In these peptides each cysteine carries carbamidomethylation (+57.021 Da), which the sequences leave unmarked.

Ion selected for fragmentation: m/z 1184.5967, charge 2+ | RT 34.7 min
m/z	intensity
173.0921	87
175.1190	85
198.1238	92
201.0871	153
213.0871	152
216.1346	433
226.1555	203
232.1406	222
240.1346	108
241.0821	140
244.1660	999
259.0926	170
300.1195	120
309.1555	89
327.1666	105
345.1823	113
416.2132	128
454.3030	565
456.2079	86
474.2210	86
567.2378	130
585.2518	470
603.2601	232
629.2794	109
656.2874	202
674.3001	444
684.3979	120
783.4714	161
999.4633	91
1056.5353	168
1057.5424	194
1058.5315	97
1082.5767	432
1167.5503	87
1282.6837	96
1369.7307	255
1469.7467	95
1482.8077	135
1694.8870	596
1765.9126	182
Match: EESKEAPDISVTPSDVTEPLPK
Confidence in the match: confident, 99%
Elemental formula: C102H166N24O40
Monoisotopic mass: 2367.1693 Da
Precursor mass error: +4.0 ppm
Intensity explained: 83%
Bonds covered: 12 of 21
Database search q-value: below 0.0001
Organism: Felis catus
Observed mass: 2367.179 Da
Fragment annotation:
173.0921	87	internal EA-CO
175.1190	85	unknown
198.1238	92	internal SK-H2O
201.0871	153	internal EA
213.0871	152	internal PD
216.1346	433	internal SK
226.1555	203	y2-H2O
232.1406	222	unknown
240.1346	108	unknown
241.0821	140	b2-H2O
244.1660	999	y2
259.0926	170	b2
300.1195	120	internal PSD
309.1555	89	unknown
327.1666	105	unknown
345.1823	113	unknown
416.2132	128	internal SKEA
454.3030	565	y4
456.2079	86	b4-H2O
474.2210	86	b4
567.2378	130	unknown
585.2518	470	b5-H2O
603.2601	232	b5
629.2794	109	internal PSDVTE
656.2874	202	b6-H2O
674.3001	444	b6
684.3979	120	y6
783.4714	161	y7
999.4633	91	b9
1056.5353	168	unknown
1057.5424	194	unknown
1058.5315	97	unknown
1082.5767	432	y10
1167.5503	87	b11-H2O
1282.6837	96	y12
1369.7307	255	y13
1469.7467	95	unknown
1482.8077	135	y14
1694.8870	596	y16
1765.9126	182	y17

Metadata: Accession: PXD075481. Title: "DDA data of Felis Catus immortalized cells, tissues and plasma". Taxon: Felis catus. Recorded for this sample: material: brain tissue; health: healthy. The protease here was trypsin. These are HCD spectra acquired on Q Exactive HF.